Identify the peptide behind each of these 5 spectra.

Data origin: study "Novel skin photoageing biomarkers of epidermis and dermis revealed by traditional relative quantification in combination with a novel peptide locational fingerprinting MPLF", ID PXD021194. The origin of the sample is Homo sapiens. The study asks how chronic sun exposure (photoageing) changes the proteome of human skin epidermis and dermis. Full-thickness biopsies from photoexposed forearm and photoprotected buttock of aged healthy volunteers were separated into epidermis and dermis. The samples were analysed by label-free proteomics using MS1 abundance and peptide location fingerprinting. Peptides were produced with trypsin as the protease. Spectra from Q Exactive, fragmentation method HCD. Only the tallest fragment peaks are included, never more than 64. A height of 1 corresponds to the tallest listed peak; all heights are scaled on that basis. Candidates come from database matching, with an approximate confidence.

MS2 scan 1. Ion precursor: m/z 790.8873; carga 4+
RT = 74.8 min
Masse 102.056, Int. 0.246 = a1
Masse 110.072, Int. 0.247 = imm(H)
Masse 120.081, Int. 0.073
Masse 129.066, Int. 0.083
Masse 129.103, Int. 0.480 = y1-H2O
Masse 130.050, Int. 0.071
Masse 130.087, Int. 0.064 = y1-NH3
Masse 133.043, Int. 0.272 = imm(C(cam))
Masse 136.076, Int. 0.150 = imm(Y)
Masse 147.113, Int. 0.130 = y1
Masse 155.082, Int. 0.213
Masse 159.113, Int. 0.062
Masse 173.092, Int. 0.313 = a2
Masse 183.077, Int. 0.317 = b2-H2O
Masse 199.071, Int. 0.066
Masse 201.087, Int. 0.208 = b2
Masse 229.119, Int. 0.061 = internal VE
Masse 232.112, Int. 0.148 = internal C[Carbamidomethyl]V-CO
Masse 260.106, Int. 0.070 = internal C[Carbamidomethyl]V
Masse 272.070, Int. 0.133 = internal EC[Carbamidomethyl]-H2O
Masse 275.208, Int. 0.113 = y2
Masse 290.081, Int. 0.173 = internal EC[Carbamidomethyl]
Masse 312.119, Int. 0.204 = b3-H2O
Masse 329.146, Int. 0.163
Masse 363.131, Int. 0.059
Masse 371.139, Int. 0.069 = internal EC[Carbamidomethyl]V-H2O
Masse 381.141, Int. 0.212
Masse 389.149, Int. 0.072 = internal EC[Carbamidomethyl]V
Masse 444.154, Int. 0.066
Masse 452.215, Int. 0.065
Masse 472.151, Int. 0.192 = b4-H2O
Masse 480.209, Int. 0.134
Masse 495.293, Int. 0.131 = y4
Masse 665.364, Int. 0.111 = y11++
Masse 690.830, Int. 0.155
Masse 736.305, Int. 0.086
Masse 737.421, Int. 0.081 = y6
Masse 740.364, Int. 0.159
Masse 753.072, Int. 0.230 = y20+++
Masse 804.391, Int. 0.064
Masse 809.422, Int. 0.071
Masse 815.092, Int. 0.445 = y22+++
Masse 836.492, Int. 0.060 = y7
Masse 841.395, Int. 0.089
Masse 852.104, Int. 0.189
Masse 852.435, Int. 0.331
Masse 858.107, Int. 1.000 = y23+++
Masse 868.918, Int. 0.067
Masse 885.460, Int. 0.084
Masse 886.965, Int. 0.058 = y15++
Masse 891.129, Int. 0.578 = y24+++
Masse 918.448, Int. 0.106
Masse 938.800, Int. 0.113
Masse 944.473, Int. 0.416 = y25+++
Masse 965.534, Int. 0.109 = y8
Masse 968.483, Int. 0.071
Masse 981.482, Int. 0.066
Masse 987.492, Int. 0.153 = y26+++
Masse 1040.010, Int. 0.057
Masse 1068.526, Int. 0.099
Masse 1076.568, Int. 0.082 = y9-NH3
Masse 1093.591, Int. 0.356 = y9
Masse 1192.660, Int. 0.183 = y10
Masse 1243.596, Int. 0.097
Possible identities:
1) EAEC[Carbamidomethyl]VEADSGRLASELNHVQEVLEGYKK (confidence 99%)
Calculated monoisotopic mass: 3159.5143 Da
Explained intensity: 71%
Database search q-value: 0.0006
Observed mass: 3159.520 Da
Order not shown by the fragments: E1-A2, A7-D8, S9-A13, S14-N17, L23-E24, G25-Y26

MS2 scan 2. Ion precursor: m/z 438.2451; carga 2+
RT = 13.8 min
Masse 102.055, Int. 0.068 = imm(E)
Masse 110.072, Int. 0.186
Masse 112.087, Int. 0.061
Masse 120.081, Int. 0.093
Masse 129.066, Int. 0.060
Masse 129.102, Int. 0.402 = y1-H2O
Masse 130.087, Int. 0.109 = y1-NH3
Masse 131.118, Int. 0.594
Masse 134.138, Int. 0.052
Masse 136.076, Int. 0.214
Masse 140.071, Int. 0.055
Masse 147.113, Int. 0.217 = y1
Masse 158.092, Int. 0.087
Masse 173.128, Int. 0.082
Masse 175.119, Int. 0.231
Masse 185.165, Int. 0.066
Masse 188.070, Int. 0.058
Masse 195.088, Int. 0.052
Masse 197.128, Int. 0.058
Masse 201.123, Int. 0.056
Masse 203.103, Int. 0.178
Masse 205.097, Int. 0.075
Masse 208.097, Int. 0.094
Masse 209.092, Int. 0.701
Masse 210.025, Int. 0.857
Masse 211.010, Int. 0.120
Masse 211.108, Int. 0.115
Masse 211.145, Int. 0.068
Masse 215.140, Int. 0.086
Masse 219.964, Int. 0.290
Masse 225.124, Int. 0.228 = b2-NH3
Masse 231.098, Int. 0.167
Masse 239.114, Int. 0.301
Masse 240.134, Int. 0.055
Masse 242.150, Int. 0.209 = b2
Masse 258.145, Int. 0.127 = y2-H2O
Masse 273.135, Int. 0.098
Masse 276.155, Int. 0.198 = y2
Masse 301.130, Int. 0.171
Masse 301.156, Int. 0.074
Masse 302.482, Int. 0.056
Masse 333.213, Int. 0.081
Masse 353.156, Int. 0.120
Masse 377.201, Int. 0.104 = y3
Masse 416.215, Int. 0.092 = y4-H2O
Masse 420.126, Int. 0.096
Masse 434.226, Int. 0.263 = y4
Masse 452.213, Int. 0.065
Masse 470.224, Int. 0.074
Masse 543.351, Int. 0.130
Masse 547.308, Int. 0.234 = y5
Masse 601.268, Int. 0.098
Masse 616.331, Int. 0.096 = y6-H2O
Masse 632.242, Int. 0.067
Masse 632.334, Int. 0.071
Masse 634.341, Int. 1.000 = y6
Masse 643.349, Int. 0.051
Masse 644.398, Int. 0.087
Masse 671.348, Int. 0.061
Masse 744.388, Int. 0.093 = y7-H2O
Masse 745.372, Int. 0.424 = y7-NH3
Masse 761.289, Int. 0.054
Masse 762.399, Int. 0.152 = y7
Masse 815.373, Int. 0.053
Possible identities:
1) LQSLGTEK (confidence 99%)
Calculated monoisotopic mass: 874.4760 Da
Explained intensity: 38%
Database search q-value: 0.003
Observed mass: 874.476 Da
Order not shown by the fragments: none

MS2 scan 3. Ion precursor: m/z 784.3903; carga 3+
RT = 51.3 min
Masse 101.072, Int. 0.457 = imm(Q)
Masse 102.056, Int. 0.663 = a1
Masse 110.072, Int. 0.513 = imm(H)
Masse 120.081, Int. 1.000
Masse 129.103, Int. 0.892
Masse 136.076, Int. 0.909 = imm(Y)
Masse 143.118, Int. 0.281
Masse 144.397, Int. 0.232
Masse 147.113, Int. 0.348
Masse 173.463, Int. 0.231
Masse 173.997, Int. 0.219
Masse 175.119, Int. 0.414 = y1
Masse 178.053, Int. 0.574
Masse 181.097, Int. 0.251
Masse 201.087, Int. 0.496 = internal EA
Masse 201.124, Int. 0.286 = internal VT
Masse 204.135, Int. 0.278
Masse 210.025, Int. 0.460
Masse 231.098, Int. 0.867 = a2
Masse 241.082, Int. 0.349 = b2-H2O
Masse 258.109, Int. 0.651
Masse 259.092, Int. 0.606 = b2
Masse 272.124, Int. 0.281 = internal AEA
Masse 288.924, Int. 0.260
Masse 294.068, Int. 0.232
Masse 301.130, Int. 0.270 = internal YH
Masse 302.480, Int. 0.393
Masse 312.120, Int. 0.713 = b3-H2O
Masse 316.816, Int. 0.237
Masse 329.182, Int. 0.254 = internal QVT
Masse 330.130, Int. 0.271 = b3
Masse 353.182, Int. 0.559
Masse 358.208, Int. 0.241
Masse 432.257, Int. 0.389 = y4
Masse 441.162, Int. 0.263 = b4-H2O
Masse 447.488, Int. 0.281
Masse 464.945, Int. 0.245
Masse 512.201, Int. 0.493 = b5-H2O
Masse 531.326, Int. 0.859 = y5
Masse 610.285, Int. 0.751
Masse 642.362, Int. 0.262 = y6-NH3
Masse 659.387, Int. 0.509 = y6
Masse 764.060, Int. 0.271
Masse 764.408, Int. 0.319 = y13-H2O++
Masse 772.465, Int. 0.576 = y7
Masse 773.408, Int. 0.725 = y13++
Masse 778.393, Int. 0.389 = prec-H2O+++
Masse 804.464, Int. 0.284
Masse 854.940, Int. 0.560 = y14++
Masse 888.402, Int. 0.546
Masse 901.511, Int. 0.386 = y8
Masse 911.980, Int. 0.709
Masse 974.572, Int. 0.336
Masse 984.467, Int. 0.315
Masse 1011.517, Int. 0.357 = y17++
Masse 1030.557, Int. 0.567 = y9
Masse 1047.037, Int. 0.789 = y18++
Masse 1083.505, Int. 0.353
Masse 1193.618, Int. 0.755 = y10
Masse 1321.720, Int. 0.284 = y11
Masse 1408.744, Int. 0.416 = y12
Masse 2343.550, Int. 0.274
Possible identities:
1) EEAEALYHSKYEELQVTVGR (confidence 99%)
Calculated monoisotopic mass: 2350.1441 Da
Explained intensity: 58%
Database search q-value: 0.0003
Observed mass: 2350.149 Da
Order not shown by the fragments: E4-L6, T17-G19

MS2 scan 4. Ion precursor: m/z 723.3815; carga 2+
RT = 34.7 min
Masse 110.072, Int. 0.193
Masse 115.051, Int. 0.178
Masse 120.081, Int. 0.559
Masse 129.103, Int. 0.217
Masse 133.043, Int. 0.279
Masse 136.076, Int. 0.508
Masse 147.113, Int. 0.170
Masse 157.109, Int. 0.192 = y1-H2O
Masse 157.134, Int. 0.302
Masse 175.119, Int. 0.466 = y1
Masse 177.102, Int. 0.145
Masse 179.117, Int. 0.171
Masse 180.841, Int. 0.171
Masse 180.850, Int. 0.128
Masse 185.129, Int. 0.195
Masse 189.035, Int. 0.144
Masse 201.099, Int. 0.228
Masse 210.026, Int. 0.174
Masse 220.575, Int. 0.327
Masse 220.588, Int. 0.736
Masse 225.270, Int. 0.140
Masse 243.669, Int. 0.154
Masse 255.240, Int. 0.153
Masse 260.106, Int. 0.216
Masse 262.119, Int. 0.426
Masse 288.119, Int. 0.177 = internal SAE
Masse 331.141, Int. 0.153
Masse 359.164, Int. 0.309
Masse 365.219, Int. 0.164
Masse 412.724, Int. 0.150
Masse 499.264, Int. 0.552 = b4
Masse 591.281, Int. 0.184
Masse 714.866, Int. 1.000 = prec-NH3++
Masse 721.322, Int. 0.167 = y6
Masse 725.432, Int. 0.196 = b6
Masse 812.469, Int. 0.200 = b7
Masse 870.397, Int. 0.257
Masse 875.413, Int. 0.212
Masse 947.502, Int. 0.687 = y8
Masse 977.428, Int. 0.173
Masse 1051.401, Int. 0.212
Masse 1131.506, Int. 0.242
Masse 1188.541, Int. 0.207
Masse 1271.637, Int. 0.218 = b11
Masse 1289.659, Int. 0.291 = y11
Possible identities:
1) RQVDLLSAEQMR (confidence 90%)
Calculated monoisotopic mass: 1444.7456 Da
Explained intensity: 34%
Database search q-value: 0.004
Observed mass: 1444.748 Da
Order not shown by the fragments: Q2-D4, A8-M11

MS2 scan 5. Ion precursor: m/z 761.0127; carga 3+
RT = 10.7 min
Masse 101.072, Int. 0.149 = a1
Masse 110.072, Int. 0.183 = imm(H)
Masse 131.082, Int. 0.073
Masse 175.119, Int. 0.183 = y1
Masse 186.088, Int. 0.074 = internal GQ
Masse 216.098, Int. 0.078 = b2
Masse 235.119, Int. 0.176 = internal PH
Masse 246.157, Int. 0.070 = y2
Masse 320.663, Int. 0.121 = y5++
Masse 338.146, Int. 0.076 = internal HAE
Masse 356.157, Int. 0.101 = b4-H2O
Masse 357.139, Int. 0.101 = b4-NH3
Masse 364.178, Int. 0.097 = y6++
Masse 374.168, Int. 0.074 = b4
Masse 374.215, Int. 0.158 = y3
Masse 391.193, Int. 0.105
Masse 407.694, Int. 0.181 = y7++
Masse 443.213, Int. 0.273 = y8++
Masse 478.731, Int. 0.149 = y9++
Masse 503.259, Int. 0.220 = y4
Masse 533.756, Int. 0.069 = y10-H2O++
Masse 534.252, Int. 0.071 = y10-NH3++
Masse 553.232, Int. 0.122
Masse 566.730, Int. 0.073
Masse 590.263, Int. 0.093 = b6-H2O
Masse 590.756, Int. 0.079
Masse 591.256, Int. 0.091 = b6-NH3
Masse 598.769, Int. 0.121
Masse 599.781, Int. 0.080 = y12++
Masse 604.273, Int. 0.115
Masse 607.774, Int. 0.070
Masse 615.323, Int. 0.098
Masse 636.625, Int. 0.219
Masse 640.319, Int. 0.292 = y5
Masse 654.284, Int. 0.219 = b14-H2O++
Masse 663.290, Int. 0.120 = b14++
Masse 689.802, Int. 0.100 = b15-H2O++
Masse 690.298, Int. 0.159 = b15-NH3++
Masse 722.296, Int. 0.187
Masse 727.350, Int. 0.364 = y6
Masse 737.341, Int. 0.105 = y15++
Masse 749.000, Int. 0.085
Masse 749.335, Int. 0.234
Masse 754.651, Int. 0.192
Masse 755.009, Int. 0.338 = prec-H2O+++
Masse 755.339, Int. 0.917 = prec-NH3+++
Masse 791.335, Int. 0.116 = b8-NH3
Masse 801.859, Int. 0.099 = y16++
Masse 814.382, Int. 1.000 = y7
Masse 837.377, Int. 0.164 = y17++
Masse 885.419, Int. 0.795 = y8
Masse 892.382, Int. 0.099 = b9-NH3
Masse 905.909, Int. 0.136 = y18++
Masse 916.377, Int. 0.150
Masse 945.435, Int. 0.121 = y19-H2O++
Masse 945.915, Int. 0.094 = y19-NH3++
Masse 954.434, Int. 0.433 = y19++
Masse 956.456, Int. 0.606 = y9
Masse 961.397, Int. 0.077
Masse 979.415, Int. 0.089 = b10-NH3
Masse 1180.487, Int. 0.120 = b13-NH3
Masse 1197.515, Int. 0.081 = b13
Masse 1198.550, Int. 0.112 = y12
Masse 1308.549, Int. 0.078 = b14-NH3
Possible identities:
1) QSGTPHAETSSGGQAASSHEQAR (confidence 99%)
Calculated monoisotopic mass: 2280.0115 Da
Explained intensity: 83%
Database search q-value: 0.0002
Observed mass: 2280.016 Da
Order not shown by the fragments: Q1-S2, G3-T4, T9-S11
Apparently also in the isolation window: RQGSSVSQDSDSEGHSEDSER (3+, m/z 760.32): y3 391.193, b6 615.323, y6 722.296, y8 916.377